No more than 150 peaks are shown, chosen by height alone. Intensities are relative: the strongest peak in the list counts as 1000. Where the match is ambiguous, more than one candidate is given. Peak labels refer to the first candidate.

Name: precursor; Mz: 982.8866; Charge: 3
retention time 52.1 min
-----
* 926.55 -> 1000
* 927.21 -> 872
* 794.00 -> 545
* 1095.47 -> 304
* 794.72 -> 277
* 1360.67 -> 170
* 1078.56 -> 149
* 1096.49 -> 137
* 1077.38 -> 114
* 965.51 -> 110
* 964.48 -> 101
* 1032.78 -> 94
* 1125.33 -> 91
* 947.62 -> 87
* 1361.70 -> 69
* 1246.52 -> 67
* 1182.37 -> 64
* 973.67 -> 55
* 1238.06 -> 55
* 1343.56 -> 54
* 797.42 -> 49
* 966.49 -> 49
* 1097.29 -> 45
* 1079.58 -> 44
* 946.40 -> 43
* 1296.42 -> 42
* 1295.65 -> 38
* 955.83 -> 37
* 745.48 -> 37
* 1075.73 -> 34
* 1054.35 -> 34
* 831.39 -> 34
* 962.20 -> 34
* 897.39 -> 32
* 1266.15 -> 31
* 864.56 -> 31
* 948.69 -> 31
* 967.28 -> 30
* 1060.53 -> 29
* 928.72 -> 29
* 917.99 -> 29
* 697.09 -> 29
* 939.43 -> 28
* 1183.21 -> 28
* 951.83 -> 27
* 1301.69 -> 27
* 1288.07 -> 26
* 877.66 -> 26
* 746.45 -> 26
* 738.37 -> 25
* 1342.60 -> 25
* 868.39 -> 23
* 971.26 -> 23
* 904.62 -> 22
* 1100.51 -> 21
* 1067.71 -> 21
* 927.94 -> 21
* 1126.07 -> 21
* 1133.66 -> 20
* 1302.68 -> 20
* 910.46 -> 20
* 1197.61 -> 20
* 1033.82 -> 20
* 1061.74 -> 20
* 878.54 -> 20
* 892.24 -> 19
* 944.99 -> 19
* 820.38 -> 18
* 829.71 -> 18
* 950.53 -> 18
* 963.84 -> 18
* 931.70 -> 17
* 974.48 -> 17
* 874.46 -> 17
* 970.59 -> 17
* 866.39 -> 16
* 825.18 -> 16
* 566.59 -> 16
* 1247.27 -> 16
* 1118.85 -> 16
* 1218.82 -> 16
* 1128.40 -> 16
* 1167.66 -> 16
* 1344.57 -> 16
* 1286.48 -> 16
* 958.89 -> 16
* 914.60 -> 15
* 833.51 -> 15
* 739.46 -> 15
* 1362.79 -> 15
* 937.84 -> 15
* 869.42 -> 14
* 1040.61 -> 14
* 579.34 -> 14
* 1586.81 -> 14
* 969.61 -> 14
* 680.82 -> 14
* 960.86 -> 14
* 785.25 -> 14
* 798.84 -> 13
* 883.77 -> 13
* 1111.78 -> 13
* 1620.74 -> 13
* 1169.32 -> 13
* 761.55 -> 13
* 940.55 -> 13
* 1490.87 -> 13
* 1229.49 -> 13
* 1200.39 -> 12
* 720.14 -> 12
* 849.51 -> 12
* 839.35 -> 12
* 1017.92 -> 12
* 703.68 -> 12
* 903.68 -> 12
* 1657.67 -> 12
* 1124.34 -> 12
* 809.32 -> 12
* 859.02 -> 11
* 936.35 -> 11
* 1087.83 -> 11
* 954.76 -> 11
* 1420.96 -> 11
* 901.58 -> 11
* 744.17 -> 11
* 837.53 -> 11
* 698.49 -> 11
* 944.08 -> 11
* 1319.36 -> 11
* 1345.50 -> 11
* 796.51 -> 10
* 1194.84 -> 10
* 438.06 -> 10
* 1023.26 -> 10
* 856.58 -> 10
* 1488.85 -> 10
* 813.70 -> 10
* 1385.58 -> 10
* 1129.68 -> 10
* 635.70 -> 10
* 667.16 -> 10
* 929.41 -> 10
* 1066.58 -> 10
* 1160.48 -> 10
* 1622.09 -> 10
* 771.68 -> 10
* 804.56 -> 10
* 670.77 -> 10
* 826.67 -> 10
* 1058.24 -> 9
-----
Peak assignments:
m/z 697.09: y15++
m/z 738.37: b8-NH3+
m/z 739.46: b8-NH3+ iso1
m/z 745.48: y16++
m/z 794.00: y17++
m/z 797.42: y9+
m/z 868.39: y10+
m/z 869.42: y10+ iso1
m/z 926.55: y20++
m/z 939.43: y11+
m/z 940.55: y11+ iso1
m/z 964.48: b10-H2O+
m/z 965.51: b10-NH3+
m/z 966.49: b10-NH3+ iso1
m/z 1032.78: y22++
m/z 1054.35: y12+
m/z 1075.73: b22++
m/z 1077.38: b11-H2O+
m/z 1078.56: b11-NH3+
m/z 1079.58: b11-NH3+ iso1
m/z 1095.47: b11+
m/z 1125.33: y24++
m/z 1182.37: y25++
m/z 1266.15: b27++
m/z 1301.69: b28++
m/z 1342.60: b14-H2O+
m/z 1360.67: b14+
m/z 1361.70: b14+ iso1
Best match: GSIVVQNGQVLPPAPPPKLDAAPAAAAAPTK (99%)
Calculated monoisotopic mass: 2945.6338 Da | Share of listed intensity explained: 48% | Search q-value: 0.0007 | Source protein: NAD(P) transhydrogenase, mitochondrial (CGI_10012611, K1QU53) | Protein positions: 609-639

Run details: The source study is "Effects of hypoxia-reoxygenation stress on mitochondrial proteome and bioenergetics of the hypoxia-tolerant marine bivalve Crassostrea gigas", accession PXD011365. Source species: Magallana gigas. Recorded for this sample: material: gill mitochondria. The proteins were cleaved with trypsin. Fragmentation method: CID. Fragments were measured at unit resolution, so match them within 0.5 m/z.